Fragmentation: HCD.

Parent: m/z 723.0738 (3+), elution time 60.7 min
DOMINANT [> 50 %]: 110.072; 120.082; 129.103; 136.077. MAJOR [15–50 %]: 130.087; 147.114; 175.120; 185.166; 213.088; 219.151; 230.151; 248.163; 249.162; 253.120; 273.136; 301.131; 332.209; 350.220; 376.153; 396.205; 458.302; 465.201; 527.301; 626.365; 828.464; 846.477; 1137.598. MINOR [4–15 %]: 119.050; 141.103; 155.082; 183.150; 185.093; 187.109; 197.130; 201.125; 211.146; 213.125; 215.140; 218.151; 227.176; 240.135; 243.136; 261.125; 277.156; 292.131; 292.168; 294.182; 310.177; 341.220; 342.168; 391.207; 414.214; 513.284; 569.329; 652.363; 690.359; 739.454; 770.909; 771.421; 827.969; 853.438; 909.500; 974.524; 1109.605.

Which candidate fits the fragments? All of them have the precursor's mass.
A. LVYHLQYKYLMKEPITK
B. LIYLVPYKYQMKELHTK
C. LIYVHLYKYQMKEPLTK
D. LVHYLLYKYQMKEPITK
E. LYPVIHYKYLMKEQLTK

D fits best. A count of matched b and y ions gives 8 for A, 3 for B, 10 for C, 12 for D and 3 for E.

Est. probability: 99%
Peaks accounted for:
110.072,imm. H
129.103,y1-H2O
130.087,y1-NH3
136.077,imm. Y
147.114,y1
183.150,PI-CO internal
185.166,a2
197.130,IT-H2O internal
211.146,PI internal
215.140,IT internal
227.176,LL internal
230.151,y2-H2O
248.163,y2
249.162,YL-CO internal
273.136,HY-CO internal
277.156,YL internal
292.131,YQ internal
292.168,YK internal
301.131,HY internal
332.209,b3-H2O
350.220,b3
414.214,HYL internal
458.302,y4
513.284,b4
527.301,HYLL internal
569.329,y5-H2O
626.365,b5
652.363,b10-H2O^2
739.454,b6
771.421,y12^2
827.969,y13^2
828.464,y7-H2O
846.477,y7
909.500,y14^2
1137.598,y9